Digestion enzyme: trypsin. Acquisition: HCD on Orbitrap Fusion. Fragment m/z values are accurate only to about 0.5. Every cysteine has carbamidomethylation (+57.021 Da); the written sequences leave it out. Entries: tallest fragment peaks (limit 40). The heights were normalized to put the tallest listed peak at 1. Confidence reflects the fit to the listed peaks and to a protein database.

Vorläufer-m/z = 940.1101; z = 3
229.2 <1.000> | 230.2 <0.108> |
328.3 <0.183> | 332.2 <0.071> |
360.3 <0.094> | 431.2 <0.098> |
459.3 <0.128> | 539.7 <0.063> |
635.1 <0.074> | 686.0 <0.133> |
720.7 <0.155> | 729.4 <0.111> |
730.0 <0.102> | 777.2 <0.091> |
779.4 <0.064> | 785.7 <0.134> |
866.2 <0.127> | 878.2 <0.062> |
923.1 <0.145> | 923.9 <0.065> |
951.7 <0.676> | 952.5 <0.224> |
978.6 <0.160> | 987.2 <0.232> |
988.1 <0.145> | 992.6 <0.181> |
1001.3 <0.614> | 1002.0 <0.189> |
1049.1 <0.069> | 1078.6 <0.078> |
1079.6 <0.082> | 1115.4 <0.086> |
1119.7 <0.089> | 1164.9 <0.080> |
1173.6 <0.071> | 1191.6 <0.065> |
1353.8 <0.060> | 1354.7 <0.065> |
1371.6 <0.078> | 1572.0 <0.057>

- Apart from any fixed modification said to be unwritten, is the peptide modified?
  None to report.

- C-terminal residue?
  L/I, that is, leucine or isoleucine.

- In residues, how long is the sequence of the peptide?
  Its length is 26 residues.

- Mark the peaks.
  229.2 -> y2; 332.2 -> b3; 360.3 -> y3; 539.7 -> b11^2+; 686.0 -> b13^2+; 720.7 -> b14-18^2+; 729.4 -> b14^2+; 777.2 -> b15-18^2+ or b22^3+; 785.7 -> b15^2+ or b8; 866.2 -> b16^2+; 923.1 -> b17^2+; 951.7 -> b18^2+; 1001.3 -> b19^2+; 1078.6 -> b11; 1115.4 -> b21^2+; 1164.9 -> b22^2+

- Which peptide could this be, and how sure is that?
  AFITHAGSHGVYESICNGVPMVMMPL (confidence 99%)

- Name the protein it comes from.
  UDP-glucuronosyltransferase 1A7 (UGT1A7, Q9HAW7), residues 365 to 390; it is shared, with other genes numbering 8.